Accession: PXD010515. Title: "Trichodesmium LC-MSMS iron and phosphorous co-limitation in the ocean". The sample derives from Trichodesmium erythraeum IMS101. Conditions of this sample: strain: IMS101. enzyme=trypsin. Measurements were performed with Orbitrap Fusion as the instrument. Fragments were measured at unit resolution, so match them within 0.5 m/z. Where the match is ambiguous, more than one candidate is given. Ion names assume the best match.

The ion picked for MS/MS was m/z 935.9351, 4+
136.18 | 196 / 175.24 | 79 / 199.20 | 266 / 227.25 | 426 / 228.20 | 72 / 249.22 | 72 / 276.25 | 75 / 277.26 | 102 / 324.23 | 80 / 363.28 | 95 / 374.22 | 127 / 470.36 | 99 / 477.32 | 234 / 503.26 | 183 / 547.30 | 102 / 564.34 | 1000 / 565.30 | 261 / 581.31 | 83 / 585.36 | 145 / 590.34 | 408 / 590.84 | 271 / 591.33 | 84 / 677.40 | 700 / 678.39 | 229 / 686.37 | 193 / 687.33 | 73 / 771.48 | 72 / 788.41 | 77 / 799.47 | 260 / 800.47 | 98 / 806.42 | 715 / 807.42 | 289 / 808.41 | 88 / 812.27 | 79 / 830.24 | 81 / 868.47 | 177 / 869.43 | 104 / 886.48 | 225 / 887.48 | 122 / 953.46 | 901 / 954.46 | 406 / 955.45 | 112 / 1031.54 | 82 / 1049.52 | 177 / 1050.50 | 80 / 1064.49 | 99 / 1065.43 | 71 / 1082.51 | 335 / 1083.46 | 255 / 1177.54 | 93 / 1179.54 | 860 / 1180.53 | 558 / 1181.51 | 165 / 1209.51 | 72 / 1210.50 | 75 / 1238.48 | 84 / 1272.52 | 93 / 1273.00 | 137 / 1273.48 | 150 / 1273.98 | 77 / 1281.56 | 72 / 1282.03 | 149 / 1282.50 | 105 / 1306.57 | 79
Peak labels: 136.18 is imm. Y, 175.24 is y1, 228.20 is b2, 276.25 is y2, 363.28 is y3, 470.36 is b4, 477.32 is y4, 547.30 is y5-17, 564.34 is y5, 565.30 is y5 isotope, 585.36 is b5, 590.34 is y10^2, 677.40 is y6, 678.39 is y6 isotope, 686.37 is b6, 687.33 is b6 isotope, 771.48 is a7, 788.41 is y7-18, 799.47 is b7, 800.47 is b7 isotope, 806.42 is y7, 807.42 is y7 isotope, 812.27 is y22^3, 868.47 is b8-18, 886.48 is b8, 887.48 is b8 isotope, 953.46 is y8, 954.46 is y8 isotope, 1031.54 is b9-18, 1049.52 is b9, 1050.50 is b9 isotope, 1064.49 is y9-18, 1065.43 is y9-18 isotope, 1082.51 is y9, 1083.46 is y9 isotope, 1177.54 is b10, 1179.54 is y10, 1180.53 is y10 isotope, 1238.48 is b22^2, 1282.03 is b23^2, 1282.50 is y23^2
Candidate sequences: {"KVEIDTLSYQEGAQAVHWSC(+57.02)DGSPEFEISNSTR": "99%"}
Mods: carbamidomethylation on C20
Error: +1.4 ppm
Intensity explained: 77%
From protein: ATP-binding region, ATPase-like (Tery_4127, Q10X89)
Location: 134-166
Species: Trichodesmium erythraeum
Precursor neutral mass: 3739.711 Da
Order not shown by the fragments: K1-V2, E3-I4, G12-G22